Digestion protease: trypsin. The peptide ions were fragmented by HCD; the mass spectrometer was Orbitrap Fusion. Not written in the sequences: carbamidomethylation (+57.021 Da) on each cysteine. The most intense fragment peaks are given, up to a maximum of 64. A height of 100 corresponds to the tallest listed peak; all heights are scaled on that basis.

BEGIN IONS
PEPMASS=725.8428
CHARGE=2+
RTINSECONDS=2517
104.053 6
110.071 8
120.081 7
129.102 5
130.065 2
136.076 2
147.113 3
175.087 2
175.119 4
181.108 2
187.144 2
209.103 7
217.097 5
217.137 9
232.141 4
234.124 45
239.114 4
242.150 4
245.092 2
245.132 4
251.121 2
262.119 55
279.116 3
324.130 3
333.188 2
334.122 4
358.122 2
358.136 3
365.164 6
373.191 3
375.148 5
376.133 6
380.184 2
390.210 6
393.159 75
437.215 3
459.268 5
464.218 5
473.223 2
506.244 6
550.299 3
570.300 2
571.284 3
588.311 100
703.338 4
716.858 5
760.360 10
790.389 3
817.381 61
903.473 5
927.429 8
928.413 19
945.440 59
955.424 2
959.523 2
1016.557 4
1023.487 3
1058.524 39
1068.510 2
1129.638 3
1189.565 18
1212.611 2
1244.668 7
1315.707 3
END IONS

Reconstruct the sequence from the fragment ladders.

The precursor has m/z 725.8428 and charge 2+, which gives a neutral mass of 1449.671 Da.

The y ladder begins at 19.018 (water plus a proton) and is read from the C-terminus:
y1 175.119: +156.101 = R
y2 232.141: +57.022 = G
y3 333.188: +101.047 = T
y4 390.210: +57.022 = G
y6 588.311: +198.101 = perhaps P + T (order unknown)
y7 703.338: +115.027 = D
y8 760.360: +57.022 = G
y9 817.381: +57.021 = G
y10 945.440: +128.059 = Q
y11 1058.524: +113.084 = L/I
y12 1189.565: +131.041 = M
Gap between the last y ion and the whole peptide (MH+): 261.11 = perhaps F + N (order unknown)

b series, read from the N-terminus, starting from a proton (1.007):
b2 262.119: +261.112 = perhaps F + N (order unknown)
b3 393.159: +131.040 = M
b4 506.244: +113.085 = L/I

Putting the steps together: <gap 261.112>MLQGGD<gap 198.101>GTGR. This is not a full sequence. I and L are not distinguished.

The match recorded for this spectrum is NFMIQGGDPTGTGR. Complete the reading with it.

261.112 = NF (calculated 261.111)
198.101 = PT (calculated 198.100)
Calculated mass 1449.667 Da; observed 1449.671 Da.

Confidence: 0.99
Interpreted peaks:
imm M	104.05
imm F	120.08
y1	175.12
internal MI-CO	217.14
y2	232.14
a2	234.12
internal IQ	242.15
b2-NH3	245.09
internal MI	245.13
internal FM-CO	251.12
b2	262.12
internal FM	279.12
y3	333.19
internal QGGD	358.14
a3	365.16
internal MIQ	373.19
b3-H2O	375.15
b3-NH3	376.13
y4	390.21
b3	393.16
y10-H2O 2+	464.22
y10 2+	473.22
b4	506.24
y6-H2O	570.30
y6-NH3	571.28
y6	588.31
y7	703.34
y8	760.36
y9	817.38
y10-H2O	927.43
y10-NH3	928.41
y10	945.44
y11	1058.52
y12	1189.57